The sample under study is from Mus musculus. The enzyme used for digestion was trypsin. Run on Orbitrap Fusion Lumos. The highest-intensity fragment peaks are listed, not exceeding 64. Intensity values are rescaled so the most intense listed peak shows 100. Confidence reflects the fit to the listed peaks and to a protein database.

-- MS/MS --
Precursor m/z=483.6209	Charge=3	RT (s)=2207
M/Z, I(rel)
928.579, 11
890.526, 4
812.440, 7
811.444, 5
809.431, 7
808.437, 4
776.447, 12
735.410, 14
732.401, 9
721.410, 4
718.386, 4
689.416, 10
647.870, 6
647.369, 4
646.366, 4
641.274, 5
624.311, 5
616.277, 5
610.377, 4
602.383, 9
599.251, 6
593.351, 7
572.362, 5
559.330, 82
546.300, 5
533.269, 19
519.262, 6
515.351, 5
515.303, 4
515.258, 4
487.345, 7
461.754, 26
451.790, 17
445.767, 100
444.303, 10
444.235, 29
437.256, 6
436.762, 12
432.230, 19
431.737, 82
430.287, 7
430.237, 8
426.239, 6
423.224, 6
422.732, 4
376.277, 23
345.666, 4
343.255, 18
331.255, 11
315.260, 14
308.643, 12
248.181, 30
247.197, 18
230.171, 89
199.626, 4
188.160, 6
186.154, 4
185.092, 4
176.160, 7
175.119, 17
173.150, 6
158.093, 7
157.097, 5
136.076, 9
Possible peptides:
1. (+229.16)-ITDPSSSRK(+229.16) (90%)
Elemental formula: C56[13C]8H111N15[15N]2O20
Share of listed intensity explained: 45%
Cleavages seen: 4 of 8
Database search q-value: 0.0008
Organism: Mus musculus
Precursor neutral mass: 1447.841 Da
Explained peaks:
tag ion	230.171
a1	315.260
b1	343.255
y1	376.277
y6-H2O^2+	436.762
y6-NH3^2+	437.256
b2	444.303
y6^2+	445.767
int(PSSSR)	515.258
y2-NH3	515.351
b3	559.330
y3-NH3	602.383
y4-NH3	689.416
y5-NH3	776.447
b6-H2O	812.440
y6	890.526